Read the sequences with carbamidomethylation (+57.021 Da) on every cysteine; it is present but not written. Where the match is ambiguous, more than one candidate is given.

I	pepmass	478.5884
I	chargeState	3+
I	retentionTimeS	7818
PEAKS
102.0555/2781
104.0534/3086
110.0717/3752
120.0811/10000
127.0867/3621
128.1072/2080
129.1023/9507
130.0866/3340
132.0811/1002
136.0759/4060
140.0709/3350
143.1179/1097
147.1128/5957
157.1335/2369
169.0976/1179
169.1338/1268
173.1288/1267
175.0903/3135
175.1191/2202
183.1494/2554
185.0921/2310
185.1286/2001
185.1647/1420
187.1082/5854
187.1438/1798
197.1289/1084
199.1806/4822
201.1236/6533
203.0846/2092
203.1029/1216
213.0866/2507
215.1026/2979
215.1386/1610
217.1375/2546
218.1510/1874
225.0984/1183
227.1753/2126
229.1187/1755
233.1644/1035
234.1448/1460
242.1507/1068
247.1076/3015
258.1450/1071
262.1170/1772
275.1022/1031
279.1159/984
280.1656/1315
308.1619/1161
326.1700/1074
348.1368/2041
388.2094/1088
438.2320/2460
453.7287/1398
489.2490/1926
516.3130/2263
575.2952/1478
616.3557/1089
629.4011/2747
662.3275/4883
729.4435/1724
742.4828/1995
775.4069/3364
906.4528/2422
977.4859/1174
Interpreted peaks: y1+ = 147.1128, y3+ = 438.2320, y4+ = 575.2952, y5+ = 662.3275, y6+ = 775.4069, y6++ = 388.2094, y7+ = 906.4528, y7++ = 453.7287, y8+ = 977.4859, y8++ = 489.2490, y1-H2O+ = 129.1023, y1-NH3+ = 130.0866, y2-NH3+ = 258.1450, b2-H2O+ = 213.0866, b3-H2O+ = 326.1700, a1+ = 102.0555, a2+ = 203.1029, M immonium = 104.0534, H immonium = 110.0717, Y immonium = 136.0759
Proposed sequence: ETLLAMISHYQK (prob. 0.99)
Modifications: none | Chemical formula: C64H104N16O19S | Share of listed intensity explained: 37% | From protein: IgGFc-binding protein-like (CELE_T01D3.6, G5EDT4) | Residues: 50-61 | Protein's organism: Caenorhabditis elegans

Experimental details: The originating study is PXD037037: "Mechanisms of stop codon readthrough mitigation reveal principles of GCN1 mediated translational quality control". Organisms in this study: Caenorhabditis elegans and Homo sapiens. Proteolysis was carried out with trypsin. Instrument: Q Exactive HF; fragmentation: HCD.